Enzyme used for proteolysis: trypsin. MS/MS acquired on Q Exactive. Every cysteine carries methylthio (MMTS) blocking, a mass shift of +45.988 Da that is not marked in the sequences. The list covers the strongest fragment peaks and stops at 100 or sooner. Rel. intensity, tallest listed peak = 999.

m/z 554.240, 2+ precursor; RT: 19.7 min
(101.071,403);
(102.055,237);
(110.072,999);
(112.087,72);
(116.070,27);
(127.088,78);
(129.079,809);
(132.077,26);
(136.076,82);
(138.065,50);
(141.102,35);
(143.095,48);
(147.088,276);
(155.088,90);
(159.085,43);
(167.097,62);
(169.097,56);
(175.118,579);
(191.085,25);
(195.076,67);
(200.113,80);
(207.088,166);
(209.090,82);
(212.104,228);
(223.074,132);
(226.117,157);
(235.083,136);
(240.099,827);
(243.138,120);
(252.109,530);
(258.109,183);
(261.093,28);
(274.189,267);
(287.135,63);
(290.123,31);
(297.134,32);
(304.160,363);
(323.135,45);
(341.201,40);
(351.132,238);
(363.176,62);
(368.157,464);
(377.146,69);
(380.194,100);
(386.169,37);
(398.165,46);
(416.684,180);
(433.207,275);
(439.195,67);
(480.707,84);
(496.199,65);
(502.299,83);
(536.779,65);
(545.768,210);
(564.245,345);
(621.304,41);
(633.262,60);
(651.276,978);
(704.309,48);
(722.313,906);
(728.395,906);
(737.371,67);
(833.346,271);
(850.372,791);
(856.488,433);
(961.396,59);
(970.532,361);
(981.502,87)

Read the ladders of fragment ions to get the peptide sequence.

Converting the precursor at m/z 554.240 (2+) to neutral mass gives 1106.465 Da.

For the y series, read from the C-terminus and start from water plus a proton (19.018):
y1 175.118: +156.100 = R
y2 304.160: +129.042 = E
y3 433.207: +129.047 = E
y4 564.245: +131.038 = M
y5 651.276: +87.031 = S
y6 722.313: +71.037 = A
y7 850.372: +128.059 = Q
The whole peptide (MH+) lies 257.10 above the last y ion, matching a gap consistent with A + W, or E + Q

Take a proton (1.007) as the start and read the b series from the N-terminus:
b2 258.109: +257.102 = a gap consistent with A + W, or E + Q
b3 386.169: +128.060 = Q

So far the sequence reads [gap 257.102]QASMEER, with masses in place of the unread parts.

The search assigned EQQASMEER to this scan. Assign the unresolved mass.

257.102: EQ, 257.101 by calculation
The peptide's calculated mass is 1106.466 Da.

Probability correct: 0.99
Fragment annotation: 175.118 y1; 304.160 y2; 433.207 y3; 564.245 y4; 651.276 y5; 722.313 y6; 850.372 y7; 258.109 b2; 386.169 b3; 287.135 y2-NH3; 633.262 y5-H2O; 704.309 y6-H2O; 833.346 y7-NH3; 416.684 y7-H2O 2+; 961.396 y8-NH3; 480.707 y8-H2O 2+; 240.099 b2-H2O; 368.157 b3-H2O; 439.195 b4-H2O; 102.055 a1; 261.093 int ME; 101.071 imm Q; 112.087 imm R-NH3